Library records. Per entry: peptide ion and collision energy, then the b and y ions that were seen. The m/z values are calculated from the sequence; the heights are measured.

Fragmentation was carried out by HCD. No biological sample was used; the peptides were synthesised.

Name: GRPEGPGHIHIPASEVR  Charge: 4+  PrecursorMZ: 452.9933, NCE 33
<pre>
1. 175.119:17% "y1"
2. 214.130:3% "b2"
3. 249.127:1% "b5++"
4. 274.187:21% "y2"
5. 329.680:76% "y6++"
6. 346.846:6% "b10+++"
7. 394.694:24% "b8++"
8. 403.230:8% "y3"
9. 416.891:3% "b12+++"
10. 438.242:2% "y12+++"
11. 440.225:6% "b4"
12. 440.570:2% "b13+++"
13. 451.236:15% "b9++"
14. 490.262:43% "y4"
15. 497.247:12% "b5"
16. 500.264:2% "y14+++"
17. 519.765:100% "b10++"
18. 561.299:47% "y5"
19. 576.307:20% "b11++"
20. 594.299:3% "b6"
21. 608.333:2% "y11++"
22. 651.321:4% "b7"
23. 658.352:55% "y6"
24. 788.380:9% "b8"
25. 901.464:24% "b9"
</pre>

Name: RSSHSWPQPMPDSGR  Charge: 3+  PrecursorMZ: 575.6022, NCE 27
<pre>
1. 175.119:4% "y1"
2. 266.130:2% "y5++"
3. 319.172:8% "y3"
4. 371.175:20% "b6++"
5. 380.176:8% "y7++"
6. 419.701:3% "b7++"
7. 468.231:6% "b4"
8. 483.731:62% "b8++"
9. 492.732:36% "y9++"
10. 531.252:29% "y5"
11. 532.257:12% "b9++"
12. 555.263:15% "b5"
13. 585.772:2% "y10++"
14. 597.777:5% "b10++"
15. 662.293:3% "y6"
16. 741.333:56% "y13++"
17. 741.343:56% "b6"
18. 759.345:100% "y7"
19. 887.404:2% "y8"
20. 966.454:16% "b8"
21. 984.457:18% "y9"
</pre>

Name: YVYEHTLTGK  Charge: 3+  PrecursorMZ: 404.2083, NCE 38
<pre>
1. 147.113:88% "y1"
2. 204.134:97% "y2"
3. 263.139:24% "b2"
4. 305.182:100% "y3"
5. 328.690:32% "y6++"
6. 393.211:4% "y7++"
7. 418.266:43% "y4"
8. 474.743:5% "y8++"
9. 519.314:58% "y5"
10. 656.373:29% "y6"
11. 692.304:1% "b5"
12. 785.415:11% "y7"
13. 948.479:4% "y8"
</pre>

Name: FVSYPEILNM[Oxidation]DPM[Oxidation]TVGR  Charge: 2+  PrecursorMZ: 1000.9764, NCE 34
<pre>
1. 175.119:10% "y1"
2. 232.140:49% "y2"
3. 247.144:67% "b2"
4. 331.209:11% "y3"
5. 334.176:47% "b3"
6. 432.257:11% "y4"
7. 497.239:3% "b4"
8. 579.292:2% "y5"
9. 583.271:2% "y10++"
10. 639.813:2% "y11++"
11. 676.345:100% "y6"
12. 723.335:2% "b6"
13. 752.860:15% "y13++"
14. 791.372:15% "y7"
15. 834.392:3% "y14++"
16. 938.407:9% "y8"
17. 1052.450:25% "y9"
18. 1165.534:21% "y10"
19. 1278.618:8% "y11"
20. 1407.661:4% "y12"
21. 1504.713:17% "y13"
</pre>

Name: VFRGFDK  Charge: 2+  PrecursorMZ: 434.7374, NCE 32
<pre>
1. 147.113:68% "y1"
2. 262.140:8% "y2"
3. 385.203:10% "y6++"
4. 607.335:9% "b5"
5. 622.331:10% "y5"
6. 722.362:100% "b6"
7. 769.399:52% "y6"
</pre>

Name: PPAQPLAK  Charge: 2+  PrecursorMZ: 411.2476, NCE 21
<pre>
1. 147.113:33% "y1"
2. 218.150:12% "y2"
3. 362.721:100% "y7++"
4. 394.208:6% "b4"
5. 604.345:10% "b6"
6. 627.382:12% "y6"
7. 675.382:29% "b7"
8. 724.435:70% "y7"
</pre>

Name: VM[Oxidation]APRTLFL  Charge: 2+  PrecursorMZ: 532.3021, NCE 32
<pre>
1. 132.102:14% "y1"
2. 247.111:33% "b2"
3. 279.170:17% "y2"
4. 286.155:1% "b5++"
5. 318.148:6% "b3"
6. 336.679:4% "b6++"
7. 393.221:7% "b7++"
8. 466.755:1% "b8++"
9. 482.768:1% "y8++"
10. 571.302:1% "b5"
11. 649.403:3% "y5"
12. 672.350:6% "b6"
13. 746.456:53% "y6"
14. 785.434:37% "b7"
15. 817.493:100% "y7"
16. 932.502:16% "b8"
17. 964.528:17% "y8"
</pre>

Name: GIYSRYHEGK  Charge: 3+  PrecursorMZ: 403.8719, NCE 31
<pre>
1. 147.113:12% "y1"
2. 171.113:8% "b2"
3. 204.134:40% "y2"
4. 235.622:1% "y4++"
5. 289.158:1% "b5++"
6. 333.177:13% "y3"
7. 334.176:2% "b3"
8. 395.204:2% "y6++"
9. 421.208:1% "b4"
10. 438.720:23% "y7++"
11. 439.219:9% "b7++"
12. 470.236:4% "y4"
13. 503.741:1% "b8++"
14. 520.251:100% "y8++"
15. 576.793:1% "y9++"
16. 577.309:1% "b5"
17. 633.299:3% "y5"
18. 740.373:1% "b6"
19. 789.400:2% "y6"
20. 876.432:5% "y7"
21. 877.432:2% "b7"
</pre>